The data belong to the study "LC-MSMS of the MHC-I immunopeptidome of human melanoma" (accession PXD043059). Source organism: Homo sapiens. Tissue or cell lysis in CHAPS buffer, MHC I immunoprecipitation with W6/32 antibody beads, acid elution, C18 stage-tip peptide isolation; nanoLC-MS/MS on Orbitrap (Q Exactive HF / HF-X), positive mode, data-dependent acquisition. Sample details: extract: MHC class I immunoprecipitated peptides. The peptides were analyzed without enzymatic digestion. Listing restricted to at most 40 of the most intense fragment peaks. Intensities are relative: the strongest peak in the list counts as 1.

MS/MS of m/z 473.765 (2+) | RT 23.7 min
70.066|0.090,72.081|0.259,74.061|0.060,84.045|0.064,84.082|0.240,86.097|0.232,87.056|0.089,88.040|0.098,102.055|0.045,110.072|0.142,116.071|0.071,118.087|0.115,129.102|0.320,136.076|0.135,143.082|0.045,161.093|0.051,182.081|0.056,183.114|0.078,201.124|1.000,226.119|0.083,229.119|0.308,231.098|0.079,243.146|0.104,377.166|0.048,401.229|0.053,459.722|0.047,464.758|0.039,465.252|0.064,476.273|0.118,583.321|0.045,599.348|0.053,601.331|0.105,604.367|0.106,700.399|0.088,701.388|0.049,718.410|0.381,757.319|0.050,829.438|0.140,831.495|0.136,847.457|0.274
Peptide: DLNKKTEV
Match confidence: 99%
Competing matches: -
Modified residues: none; Elemental formula: C40H71N11O15; Intensity explained: 70%; Backbone bonds with an ion: 7 of 7; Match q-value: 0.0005; Source protein: Ubiquitin carboxyl-terminal hydrolase 8 (USP8, P40818); Protein positions: 19-26; Measured neutral mass: 945.515 Da; Order taken from the database: none
Ion assignments: Imm-V 72.081 | Imm-T 74.061 | Imm-E-H2O 84.045 | Imm-K-NH3 84.082 | Imm-L/I 86.097 | Imm-N 87.056 | a1 88.040 | Imm-E 102.055 | y1 118.087 | a2 201.124 | b2 229.119 | int. TE 231.098 | int. NK 243.146 | parent-H2O^2 464.758 | parent-NH3^2 465.252 | y4 476.273 | b5 599.348 | y5 604.367 | b6 700.399 | y6-NH3 701.388 | y6 718.410 | b7 829.438 | y7 831.495